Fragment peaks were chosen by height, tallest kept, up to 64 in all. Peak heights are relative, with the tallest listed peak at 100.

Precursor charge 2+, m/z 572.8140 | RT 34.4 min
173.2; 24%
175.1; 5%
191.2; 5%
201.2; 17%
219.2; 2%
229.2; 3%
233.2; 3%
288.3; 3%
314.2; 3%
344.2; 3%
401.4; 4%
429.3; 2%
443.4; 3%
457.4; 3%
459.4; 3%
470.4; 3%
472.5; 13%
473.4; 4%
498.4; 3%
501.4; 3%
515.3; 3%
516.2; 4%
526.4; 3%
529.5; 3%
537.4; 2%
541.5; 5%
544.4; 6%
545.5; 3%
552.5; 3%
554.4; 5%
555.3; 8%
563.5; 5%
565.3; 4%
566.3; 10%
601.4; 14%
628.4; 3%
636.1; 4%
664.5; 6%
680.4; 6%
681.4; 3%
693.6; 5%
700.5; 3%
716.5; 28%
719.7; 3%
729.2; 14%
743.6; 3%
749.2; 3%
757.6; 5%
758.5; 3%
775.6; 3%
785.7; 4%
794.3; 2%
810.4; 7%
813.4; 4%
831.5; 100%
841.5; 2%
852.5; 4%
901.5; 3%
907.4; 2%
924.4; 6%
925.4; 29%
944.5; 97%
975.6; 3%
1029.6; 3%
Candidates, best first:
#1 SLIDDEALLR (confidence 0.99)
Molecular formula: C49H85N13O18 | Theoretical neutral mass: 1143.6136 Da | Precursor error: -0.1 ppm | Precursor neutral mass: 1143.613 Da | Stretches of unproven order: S1-L2, A7-L8
Peak assignments: 173.2 [a2]; 175.1 [y1]; 201.2 [b2]; 288.3 [y2]; 314.2 [b3]; 429.3 [b4]; 472.5 [y4]; 473.4 [y4 M+1]; 526.4 [b5-H2O]; 544.4 [b5]; 545.5 [b5 M+1]; 601.4 [y5]; 716.5 [y6]; 813.4 [y7-H2O]; 831.5 [y7]; 944.5 [y8]

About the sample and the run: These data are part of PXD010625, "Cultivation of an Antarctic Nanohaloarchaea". Sample details: run type: fraction series; organism: Candidatus Nanohaloarchaeum antarcticus with Halorubrum lacusprofundi (enrichment co-culture); material: cells (whole cell protein extract); extract: SDS-PAGE gel slice, in-gel trypsin digest; fraction: gel slice 52-95 kDa. The enzyme used for digestion was trypsin. What were the spectra measured on? Orbitrap Fusion Lumos. Expect fragment mass errors of up to 0.5 m/z.